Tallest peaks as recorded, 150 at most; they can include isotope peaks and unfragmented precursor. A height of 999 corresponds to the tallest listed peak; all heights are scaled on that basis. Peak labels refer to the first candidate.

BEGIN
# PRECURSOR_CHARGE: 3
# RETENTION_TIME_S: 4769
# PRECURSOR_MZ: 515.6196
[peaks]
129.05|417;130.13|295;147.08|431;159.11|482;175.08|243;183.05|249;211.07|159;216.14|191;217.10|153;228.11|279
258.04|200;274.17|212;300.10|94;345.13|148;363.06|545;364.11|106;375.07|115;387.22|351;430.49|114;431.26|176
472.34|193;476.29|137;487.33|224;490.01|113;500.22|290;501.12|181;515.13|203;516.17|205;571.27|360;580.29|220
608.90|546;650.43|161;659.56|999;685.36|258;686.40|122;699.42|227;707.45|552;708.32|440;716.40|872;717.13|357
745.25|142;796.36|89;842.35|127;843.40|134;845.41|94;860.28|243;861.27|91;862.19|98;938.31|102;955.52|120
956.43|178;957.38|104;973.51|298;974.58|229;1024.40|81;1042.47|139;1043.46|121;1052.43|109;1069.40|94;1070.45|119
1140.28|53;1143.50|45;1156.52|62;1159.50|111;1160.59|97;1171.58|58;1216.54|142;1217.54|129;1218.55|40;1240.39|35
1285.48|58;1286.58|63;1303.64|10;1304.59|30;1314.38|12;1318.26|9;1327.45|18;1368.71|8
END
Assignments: 147.08 is y1; 363.06 is y3; 476.29 is y4; 973.51 is y8; 487.33 is y8++; 1159.50 is y9; 580.29 is y9++; 387.22 is y9+++; 1216.54 is y10; 608.90 is y10++; 659.56 is y11++; 716.40 is y12++; 228.11 is b2; 685.36 is b6; 956.43 is b8; 1069.40 is b9; 129.05 is y1-H2O; 345.13 is y3-H2O; 843.40 is y7-NH3; 955.52 is y8-H2O; 650.43 is y11-H2O++; 707.45 is y12-H2O++; 211.07 is b2-NH3; 571.27 is y5-H2O or y9-H2O++; 159.11 is Imm-W; 364.11 is y3 13C; 686.40 is b6 13C; 957.38 is b8 13C; 974.58 is y8 13C; 1160.59 is y9 13C; 1217.54 is y10 13C
Ranking:
- INTGWLDRLISEK | 99%
Mass error: +0.7 ppm
Intensity explained: 59%
Bond coverage: 10 of 12
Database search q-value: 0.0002
Source protein: acetyl-CoA carboxylase (acaca.S, A0A1L8H7I7)
Position in protein: 608-620
Observed mass: 1543.837 Da

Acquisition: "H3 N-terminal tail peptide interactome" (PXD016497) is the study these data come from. Taxon: Xenopus laevis. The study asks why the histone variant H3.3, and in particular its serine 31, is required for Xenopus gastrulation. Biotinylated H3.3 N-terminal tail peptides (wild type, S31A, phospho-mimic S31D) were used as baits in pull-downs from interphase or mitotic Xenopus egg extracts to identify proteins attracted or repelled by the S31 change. Digest: trypsin. For these measurements the instrument was Orbitrap Fusion and fragmentation was done by HCD. Fragment tolerance: 0.5 m/z.